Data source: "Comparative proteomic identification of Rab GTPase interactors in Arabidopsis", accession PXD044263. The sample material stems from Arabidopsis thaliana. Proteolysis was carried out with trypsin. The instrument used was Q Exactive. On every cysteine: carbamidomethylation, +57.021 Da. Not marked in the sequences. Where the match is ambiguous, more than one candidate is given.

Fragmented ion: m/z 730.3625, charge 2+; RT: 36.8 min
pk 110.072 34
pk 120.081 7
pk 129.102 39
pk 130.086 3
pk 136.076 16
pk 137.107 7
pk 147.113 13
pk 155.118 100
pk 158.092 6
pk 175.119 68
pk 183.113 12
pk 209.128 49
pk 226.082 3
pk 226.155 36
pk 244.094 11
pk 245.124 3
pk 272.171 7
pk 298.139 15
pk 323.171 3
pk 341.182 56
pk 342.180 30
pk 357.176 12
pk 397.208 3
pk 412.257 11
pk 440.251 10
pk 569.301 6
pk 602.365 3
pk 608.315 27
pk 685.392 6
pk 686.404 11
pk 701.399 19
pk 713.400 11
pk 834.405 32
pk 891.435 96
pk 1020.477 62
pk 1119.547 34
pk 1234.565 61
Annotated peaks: 175.12 is y1+ | 608.32 is y5+ | 834.41 is y7+ | 891.44 is y8+ | 1020.48 is y9+ | 1119.55 is y10+ | 1234.57 is y11+ | 226.16 is b2+ | 341.18 is b3+ | 440.25 is b4+ | 158.09 is y1-NH3+ | 209.13 is b2-NH3+ | 323.17 is b3-H2O+ | 412.26 is a4+ | 120.08 is immonium F
Putative IDs:
1. [Delta:H(2)C(2)]-AKDVEGPEGFQTR, 75%
2. other, 25%